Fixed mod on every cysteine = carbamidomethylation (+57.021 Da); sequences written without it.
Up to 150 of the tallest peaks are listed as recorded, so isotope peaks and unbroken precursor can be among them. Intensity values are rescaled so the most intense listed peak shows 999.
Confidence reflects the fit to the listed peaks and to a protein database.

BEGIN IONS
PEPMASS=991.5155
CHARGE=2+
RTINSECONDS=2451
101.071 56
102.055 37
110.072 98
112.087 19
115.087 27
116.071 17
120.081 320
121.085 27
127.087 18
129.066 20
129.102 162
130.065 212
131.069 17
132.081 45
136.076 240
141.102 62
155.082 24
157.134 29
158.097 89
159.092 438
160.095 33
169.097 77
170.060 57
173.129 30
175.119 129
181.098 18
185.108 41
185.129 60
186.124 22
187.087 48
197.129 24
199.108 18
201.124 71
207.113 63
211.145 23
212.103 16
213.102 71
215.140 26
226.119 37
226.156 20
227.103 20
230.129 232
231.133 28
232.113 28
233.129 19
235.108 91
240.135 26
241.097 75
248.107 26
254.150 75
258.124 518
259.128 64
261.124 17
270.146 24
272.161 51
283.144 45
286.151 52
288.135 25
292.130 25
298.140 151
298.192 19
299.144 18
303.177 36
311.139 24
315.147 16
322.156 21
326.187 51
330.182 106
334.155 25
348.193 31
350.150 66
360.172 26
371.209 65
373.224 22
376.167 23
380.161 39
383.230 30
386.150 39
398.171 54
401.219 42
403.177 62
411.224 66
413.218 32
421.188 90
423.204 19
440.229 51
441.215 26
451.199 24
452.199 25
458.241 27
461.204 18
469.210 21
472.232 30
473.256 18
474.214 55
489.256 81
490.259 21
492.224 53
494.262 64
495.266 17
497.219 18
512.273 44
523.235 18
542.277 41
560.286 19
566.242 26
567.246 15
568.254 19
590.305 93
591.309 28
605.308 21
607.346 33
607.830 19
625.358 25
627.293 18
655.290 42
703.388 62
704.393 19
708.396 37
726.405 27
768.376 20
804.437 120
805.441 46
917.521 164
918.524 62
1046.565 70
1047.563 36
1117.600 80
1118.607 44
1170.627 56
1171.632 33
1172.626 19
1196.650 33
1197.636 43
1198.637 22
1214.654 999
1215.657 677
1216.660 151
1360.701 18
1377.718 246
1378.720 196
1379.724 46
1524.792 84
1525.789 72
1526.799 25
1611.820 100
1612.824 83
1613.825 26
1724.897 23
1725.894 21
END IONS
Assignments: 101.071: imm. Q, 102.055: imm. E, 112.087: imm. R-NH3, 120.081: imm. F, 121.085: imm. F 13C, 136.076: imm. Y, 141.102: int. PA-CO, 157.134: int. AL-CO, 159.092: imm. W, 160.095: imm. W 13C, 169.097: int. PA, 173.129: int. LS-CO, 175.119: y1, 185.129: int. AL, 197.129: int. IT-H2O, 201.124: int. LS, 207.113: int. SF-CO, 215.140: int. IT, 230.129: a2, 231.133: a2 13C, 233.129: int. YP-CO, 235.108: int. SF, 254.150: int. ALS-H2O, 258.124: b2, 259.128: b2 13C, 261.124: int. YP, 272.161: int. ALS, 283.144: int. FY-CO, 286.151: y2-NH3, 288.135: int. TW, 298.140: int. PAE, 299.144: int. PAE 13C, 303.177: y2, 311.139: int. FY, 315.147: int. WQ, 330.182: int. LSF-H2O, 348.193: int. LSF, 371.209: b3, 380.161: int. SFY-H2O, 398.171: int. SFY, 401.219: int. LTW, 411.224: int. PAEI, 440.229: b4-H2O, 458.241: b4, 461.204: int. YPAE, 472.232: y3-NH3, 489.256: y3, 490.259: y3 13C, 512.273: int. PAEIT, 590.305: y4, 591.309: y4 13C, 605.308: b5, 607.830: y10++, 625.358: int. PAEITL, 703.388: y5, 704.393: y5 13C, 768.376: b6, 804.437: y6, 805.441: y6 13C, 917.521: y7, 918.524: y7 13C, 1046.565: y8, 1047.563: y8 13C, 1117.600: y9, 1118.607: y9 13C, 1196.650: y10-H2O, 1197.636: y10-NH3, 1198.637: y10-NH3 13C, 1214.654: y10, 1215.657: y10 13C, 1216.660: y10 13C2, 1360.701: y11-NH3, 1377.718: y11, 1378.720: y11 13C, 1379.724: y11 13C2, 1524.792: y12, 1525.789: y12 13C, 1526.799: y12 13C2, 1611.820: y13, 1612.824: y13 13C, 1613.825: y13 13C2, 1724.897: y14, 1725.894: y14 13C
Suggested sequence: WALSFYPAEITLTWQR
Reliability: firm, 99%
Not ruled out: n/a
Modified residues: none | Chemical formula: C96H136N22O24 | Mass error: +3.4 ppm | Explained intensity: 75% | Cleavages seen: 14 of 15 | Residues whose order the peaks leave open: W1-A2

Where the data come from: The origin of the sample is Homo sapiens. The study asks why the celiac disease associated HLA-DQ variants DQ2.5, DQ2.2 and DQ7.5 carry different disease risks by comparing the self-peptides they present. HLA-DQ molecules were affinity purified from nine EBV-transformed B-lymphoblastoid cell lines, three per DQ type, and the bound peptides were eluted. Each cell line had two biological experiments, each run in triplicate by LC-MS/MS, for label-free relative quantification and binding motif analysis. Recorded for this sample: strain: EBV-transformed B-lymphoblastoid cell line; material: cells; medium: RPMI with 10% fetal calf serum; extract: HLA-DQ bound peptides, anti-DQ affinity purification and acid elution; method: nano-LC C18, Q Exactive data-dependent acquisition, positive mode. Fragmentation was done with HCD.